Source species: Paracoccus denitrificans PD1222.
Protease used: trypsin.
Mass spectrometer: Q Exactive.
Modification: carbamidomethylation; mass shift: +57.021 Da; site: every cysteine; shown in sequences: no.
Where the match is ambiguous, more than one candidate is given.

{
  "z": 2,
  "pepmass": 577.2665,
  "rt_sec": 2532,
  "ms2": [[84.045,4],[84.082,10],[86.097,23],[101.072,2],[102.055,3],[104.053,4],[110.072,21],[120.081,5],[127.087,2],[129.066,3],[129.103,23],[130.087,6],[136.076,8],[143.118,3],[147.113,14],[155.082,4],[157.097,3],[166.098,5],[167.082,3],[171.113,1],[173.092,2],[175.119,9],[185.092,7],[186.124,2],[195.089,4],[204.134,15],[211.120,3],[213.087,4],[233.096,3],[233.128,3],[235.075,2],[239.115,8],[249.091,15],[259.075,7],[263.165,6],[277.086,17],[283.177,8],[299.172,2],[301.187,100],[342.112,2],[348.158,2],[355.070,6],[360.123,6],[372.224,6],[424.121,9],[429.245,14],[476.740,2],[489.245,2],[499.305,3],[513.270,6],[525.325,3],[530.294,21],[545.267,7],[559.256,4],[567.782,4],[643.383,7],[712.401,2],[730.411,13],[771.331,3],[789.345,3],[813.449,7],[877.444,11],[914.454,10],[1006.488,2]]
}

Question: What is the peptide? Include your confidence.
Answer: M(ox)EM(ox)SLTGAPGK (firm)

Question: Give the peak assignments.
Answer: 84.045 is E-H2O immonium | 84.082 is K-NH3 immonium | 86.097 is L/I immonium | 101.072 is int. GA-CO | 102.055 is E immonium | 104.053 is M immonium | 127.087 is int. PG-CO | 129.066 is int. GA | 129.103 is y1-H2O | 130.087 is y1-NH3 | 147.113 is y1 | 155.082 is int. PG | 186.124 is y2-H2O | 204.134 is y2 | 213.087 is b2-CH4SO | 235.075 is int. M(ox)S | 249.091 is a2 | 259.075 is b2-H2O | 277.086 is b2 | 283.177 is y3-H2O | 301.187 is y3 | 348.158 is int. M(ox)SL | 360.123 is b3-CH4SO | 372.224 is y4 | 424.121 is b3 | 429.245 is y5 | 513.270 is y6-NH3 | 530.294 is y6 | 545.267 is p-CH4SO 2+ | 643.383 is y7 | 712.401 is y8-H2O | 730.411 is y8 | 789.345 is b8-CH4SO | 813.449 is y9-CH4SO | 877.444 is y9 | 1006.488 is y10

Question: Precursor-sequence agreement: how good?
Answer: That is an error of +2.6 ppm, since the calculated m/z is 577.2650.

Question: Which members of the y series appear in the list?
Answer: y1, y2, y3, y4, y5, y6, y7, y8, y9 and y10.

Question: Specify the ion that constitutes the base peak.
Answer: m/z 301.187 is due to y3, that is, the last 3 residues (PGK), charge 1+.